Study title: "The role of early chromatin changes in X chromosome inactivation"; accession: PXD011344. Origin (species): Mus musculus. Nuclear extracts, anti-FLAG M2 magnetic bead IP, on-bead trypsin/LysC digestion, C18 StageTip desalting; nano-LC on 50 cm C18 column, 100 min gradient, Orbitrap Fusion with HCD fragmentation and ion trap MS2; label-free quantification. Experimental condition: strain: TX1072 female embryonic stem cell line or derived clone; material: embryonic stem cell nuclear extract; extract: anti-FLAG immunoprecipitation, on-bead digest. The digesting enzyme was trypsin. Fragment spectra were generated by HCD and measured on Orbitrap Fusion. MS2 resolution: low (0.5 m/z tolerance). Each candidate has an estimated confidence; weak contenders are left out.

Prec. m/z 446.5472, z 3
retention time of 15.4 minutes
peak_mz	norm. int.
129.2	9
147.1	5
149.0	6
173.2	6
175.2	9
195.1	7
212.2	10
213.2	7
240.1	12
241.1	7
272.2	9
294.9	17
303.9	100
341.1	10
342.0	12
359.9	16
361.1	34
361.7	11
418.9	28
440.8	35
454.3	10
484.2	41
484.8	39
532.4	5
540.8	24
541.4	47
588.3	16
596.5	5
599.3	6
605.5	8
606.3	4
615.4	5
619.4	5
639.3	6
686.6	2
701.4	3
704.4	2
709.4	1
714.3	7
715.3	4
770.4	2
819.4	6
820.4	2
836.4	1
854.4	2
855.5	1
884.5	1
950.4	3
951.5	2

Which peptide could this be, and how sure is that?
QEIMDDQRFR
Certainty: high, 99%

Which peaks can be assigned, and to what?
175.2 → y1
240.1 → b2-H2O or y3++
303.9 → y4++
361.1 → y5++ or y8+++
418.9 → y6++
440.8 → precursor-H2O+++
484.2 → y7++
540.8 → y8++
588.3 → y4-H2O
599.3 → b5-H2O
605.5 → y9++
714.3 → b6-H2O
819.4 → y6-NH3
820.4 → y6-NH3 iso1
836.4 → y6
950.4 → y7-NH3
951.5 → y7-NH3 iso1

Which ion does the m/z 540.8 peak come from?
The peak at m/z 540.8 comes from y8++, that is, the last 8 residues (IMDDQRFR), charge 2+.

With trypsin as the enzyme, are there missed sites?
1 found, after R8.